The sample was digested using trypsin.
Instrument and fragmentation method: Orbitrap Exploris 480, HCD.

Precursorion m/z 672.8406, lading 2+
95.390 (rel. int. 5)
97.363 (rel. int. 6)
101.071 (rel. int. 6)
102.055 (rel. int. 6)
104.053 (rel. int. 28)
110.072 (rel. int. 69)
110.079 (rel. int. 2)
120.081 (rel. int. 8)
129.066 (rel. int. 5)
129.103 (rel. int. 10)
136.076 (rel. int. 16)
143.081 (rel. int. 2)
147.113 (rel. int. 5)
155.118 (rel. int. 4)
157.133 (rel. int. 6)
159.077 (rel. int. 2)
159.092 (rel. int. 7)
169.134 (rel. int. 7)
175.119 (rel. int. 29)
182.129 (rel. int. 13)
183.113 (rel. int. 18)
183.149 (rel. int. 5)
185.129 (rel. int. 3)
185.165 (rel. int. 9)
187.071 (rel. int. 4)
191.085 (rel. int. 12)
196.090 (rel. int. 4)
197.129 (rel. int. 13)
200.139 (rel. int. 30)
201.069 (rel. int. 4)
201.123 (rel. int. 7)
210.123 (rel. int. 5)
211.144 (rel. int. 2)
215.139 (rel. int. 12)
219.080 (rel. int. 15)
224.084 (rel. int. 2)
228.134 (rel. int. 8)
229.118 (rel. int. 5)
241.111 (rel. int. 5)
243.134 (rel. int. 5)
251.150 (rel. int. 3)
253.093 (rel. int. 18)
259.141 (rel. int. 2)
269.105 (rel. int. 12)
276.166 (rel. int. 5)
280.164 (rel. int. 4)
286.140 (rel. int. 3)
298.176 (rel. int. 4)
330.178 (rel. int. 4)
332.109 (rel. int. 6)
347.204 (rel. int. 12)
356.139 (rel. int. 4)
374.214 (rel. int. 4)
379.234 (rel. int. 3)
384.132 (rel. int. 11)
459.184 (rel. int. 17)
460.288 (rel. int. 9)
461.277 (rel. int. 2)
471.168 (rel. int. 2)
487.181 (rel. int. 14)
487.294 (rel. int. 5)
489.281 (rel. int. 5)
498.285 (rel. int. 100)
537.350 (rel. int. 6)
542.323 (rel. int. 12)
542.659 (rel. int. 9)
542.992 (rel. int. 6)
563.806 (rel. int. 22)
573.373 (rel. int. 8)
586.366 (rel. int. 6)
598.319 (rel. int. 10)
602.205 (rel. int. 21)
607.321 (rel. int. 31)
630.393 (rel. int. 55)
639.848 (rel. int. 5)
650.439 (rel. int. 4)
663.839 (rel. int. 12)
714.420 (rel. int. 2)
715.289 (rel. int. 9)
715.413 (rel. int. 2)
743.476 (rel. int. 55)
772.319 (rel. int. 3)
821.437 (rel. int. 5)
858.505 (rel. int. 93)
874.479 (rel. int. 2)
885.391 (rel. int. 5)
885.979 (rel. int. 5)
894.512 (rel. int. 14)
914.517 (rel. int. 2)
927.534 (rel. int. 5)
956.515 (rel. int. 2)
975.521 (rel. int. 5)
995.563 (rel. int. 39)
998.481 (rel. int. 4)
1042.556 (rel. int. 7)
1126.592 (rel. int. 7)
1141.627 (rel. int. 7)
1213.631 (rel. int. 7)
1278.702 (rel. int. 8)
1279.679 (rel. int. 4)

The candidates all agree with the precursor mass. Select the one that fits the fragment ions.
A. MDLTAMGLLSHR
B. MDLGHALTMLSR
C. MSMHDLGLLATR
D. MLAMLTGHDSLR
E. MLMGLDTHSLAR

Answer C: MSMHDLGLLATR. The number of matched b and y ions is 3 for A, 3 for B, 20 for C, 3 for D and 3 for E.

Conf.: very strong, 99%
Peaks accounted for:
- 104.053: M immonium
- 110.072: H immonium
- 157.133: internal-LA-CO
- 175.119: y1
- 185.129: internal-LA
- 191.085: a2
- 201.069: b2-H2O
- 201.123: internal-DL-CO
- 219.080: b2
- 229.118: internal-DL
- 241.111: internal-MH-CO
- 253.093: internal-HD
- 259.141: y2-NH3
- 269.105: internal-MH
- 276.166: y2
- 286.140: internal-DLG
- 330.178: y3-NH3
- 332.109: b3-H2O
- 347.204: y3
- 356.139: internal-SMH
- 384.132: internal-MHD
- 459.184: a4
- 460.288: y4
- 471.168: internal-SMHD
- 487.181: b4
- 489.281: y9-H2O 2+
- 498.285: y9 2+
- 563.806: y10 2+
- 573.373: y5
- 598.319: y11-H2O 2+
- 602.205: b5
- 607.321: y11 2+
- 630.393: y6
- 663.839: precursor-H2O 2+
- 715.289: b6
- 743.476: y7
- 772.319: b7
- 858.505: y8
- 885.391: b8
- 995.563: y9
- 998.481: b9
- 1213.631: y11